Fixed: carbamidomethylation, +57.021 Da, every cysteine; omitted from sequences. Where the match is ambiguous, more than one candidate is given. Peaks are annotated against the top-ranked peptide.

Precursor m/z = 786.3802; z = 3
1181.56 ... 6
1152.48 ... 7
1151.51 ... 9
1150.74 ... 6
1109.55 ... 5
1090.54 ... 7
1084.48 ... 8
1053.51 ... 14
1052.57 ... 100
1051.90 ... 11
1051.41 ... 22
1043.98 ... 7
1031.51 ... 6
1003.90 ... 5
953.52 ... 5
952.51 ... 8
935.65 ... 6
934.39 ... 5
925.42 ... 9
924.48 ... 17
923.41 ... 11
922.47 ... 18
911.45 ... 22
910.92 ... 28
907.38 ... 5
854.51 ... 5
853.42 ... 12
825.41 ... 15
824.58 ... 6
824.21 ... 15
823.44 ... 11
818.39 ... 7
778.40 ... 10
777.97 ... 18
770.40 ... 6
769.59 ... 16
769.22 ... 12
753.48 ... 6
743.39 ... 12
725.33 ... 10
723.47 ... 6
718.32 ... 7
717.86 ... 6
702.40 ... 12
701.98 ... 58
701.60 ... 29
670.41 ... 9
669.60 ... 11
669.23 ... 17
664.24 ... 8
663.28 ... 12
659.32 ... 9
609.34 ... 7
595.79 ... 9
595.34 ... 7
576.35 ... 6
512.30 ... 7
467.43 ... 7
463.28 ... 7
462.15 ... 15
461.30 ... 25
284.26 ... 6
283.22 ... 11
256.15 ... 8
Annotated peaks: y4 461.30 | y5 576.35 | y6 663.28 | y7 823.44 | y8 922.47 | y9 1051.41 | y17²⁺ 910.92 | y20²⁺ 1051.90 | y20³⁺ 701.60 | y21³⁺ 725.33 | b3 256.15 | b7 595.34 | b9 853.42 | b10 924.48 | b15²⁺ 718.32 | b10-NH3 907.38 | b12-H2O 1090.54 | b13-NH3²⁺ or b13-H2O²⁺ 595.79 | y19³⁺ or y12²⁺ 669.23 | b9 isotope 854.51 | y8 isotope 923.41 | b10 isotope 925.42
Assignment: [Acetyl]-AAAPGKGEEAPSVVEVCSDGTKR
Match confidence: near certain
Formula: C97H161N29O37S
From protein: Uncharacterized protein (AB1Y20_009909, A0AB34K5R6)
Protein positions: 2-24
Taxon: Prymnesium parvum

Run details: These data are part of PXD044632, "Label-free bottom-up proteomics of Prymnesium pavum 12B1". The sample is from Prymnesium parvum. Digest: trypsin. The peptide ions were fragmented by CID; the mass spectrometer was Orbitrap Fusion. Expect fragment mass errors of up to 0.5 m/z.